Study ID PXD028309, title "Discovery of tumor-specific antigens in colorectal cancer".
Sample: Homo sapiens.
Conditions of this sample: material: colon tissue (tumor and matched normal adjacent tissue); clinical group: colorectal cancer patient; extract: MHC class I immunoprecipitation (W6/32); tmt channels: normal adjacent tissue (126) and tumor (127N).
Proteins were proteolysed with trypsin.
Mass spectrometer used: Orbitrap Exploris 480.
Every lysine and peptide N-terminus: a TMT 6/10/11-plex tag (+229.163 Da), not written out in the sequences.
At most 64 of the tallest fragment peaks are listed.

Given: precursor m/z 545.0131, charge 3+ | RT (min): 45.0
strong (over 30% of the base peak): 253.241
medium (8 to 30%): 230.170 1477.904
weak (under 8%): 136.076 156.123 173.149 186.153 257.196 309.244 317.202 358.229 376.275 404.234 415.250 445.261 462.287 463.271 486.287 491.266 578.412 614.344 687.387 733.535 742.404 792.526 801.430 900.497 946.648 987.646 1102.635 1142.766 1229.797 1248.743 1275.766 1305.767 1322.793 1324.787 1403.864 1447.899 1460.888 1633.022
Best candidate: SSSPVNVKK
Estimated probability: 90%
Competing matches: -
Molecular formula: C64[13C]12H132N15[15N]3O20 | Share of listed intensity explained: 23% | From protein: Heterogeneous nuclear ribonucleoprotein U (HNRNPU, Q00839) | Residues: 2-10 | Organism: Homo sapiens | Stretches of unproven order: P4-V5
What each peak is:
230.17: cleaved tag
317.20: b1
376.28: y1
404.23: b2
463.27: a3
491.27: b3
687.39: b5
733.54: y2
801.43: b6
900.50: b7
946.65: y4
1142.77: y6
1229.80: y7
1633.02: p